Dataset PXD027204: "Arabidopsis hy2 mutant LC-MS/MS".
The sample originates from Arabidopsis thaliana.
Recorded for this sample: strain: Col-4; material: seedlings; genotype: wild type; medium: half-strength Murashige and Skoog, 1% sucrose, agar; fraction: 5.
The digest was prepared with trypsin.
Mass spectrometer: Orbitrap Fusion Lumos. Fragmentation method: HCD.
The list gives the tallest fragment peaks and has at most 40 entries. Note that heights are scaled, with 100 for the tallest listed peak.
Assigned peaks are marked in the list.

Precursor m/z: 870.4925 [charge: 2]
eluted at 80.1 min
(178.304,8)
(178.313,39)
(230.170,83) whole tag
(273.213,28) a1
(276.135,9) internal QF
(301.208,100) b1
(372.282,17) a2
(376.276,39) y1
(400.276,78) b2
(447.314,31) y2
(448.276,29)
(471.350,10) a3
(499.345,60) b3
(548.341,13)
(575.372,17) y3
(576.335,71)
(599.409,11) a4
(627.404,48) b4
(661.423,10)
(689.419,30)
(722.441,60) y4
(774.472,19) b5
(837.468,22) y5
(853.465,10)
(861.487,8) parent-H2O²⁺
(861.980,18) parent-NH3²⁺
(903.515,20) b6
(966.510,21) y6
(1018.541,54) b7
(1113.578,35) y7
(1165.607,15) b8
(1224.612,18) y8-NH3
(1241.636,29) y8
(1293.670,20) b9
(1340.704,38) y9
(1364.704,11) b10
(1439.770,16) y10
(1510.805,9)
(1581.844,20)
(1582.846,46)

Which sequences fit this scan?
[TMT6plex]-AVVQFEDFQAK[TMT6plex] - confident, 99%